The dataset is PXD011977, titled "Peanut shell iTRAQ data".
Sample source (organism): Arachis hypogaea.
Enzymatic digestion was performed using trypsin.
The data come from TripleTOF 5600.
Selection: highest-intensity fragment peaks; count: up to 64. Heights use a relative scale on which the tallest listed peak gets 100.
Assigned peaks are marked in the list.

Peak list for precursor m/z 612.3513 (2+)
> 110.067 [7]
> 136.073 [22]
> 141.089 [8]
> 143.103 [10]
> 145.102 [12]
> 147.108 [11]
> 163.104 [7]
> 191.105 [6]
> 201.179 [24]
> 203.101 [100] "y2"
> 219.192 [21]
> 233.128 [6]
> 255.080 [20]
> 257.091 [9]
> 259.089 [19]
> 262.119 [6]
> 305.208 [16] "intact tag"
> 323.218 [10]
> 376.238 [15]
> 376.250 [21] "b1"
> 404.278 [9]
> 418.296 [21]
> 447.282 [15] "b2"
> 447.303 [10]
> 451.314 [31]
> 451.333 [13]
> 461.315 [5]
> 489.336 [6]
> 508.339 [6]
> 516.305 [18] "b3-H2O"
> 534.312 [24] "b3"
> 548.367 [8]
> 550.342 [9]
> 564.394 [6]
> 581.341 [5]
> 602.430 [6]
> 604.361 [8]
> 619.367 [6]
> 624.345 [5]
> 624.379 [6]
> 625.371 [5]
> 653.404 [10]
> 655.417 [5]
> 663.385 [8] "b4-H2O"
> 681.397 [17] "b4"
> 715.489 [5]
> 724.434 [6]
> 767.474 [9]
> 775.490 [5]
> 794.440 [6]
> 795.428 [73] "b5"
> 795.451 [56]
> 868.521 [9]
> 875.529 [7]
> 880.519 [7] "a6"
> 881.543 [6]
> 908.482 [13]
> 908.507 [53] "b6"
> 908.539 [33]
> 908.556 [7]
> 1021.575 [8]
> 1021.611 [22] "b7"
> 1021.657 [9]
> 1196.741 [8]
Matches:
1) (itraq8)-AASFNIIPS, 99%
Modifications: an iTRAQ 8-plex tag on the N-terminus
Calculated mass: 1222.6864 Da
Precursor error: +1.3 ppm
Intensity explained: 39%
Backbone bonds with an ion: 7 of 8
Precursor neutral mass: 1222.688 Da
Peptide ends: one end was not made by the enzyme
Stretches of unproven order: P8-S9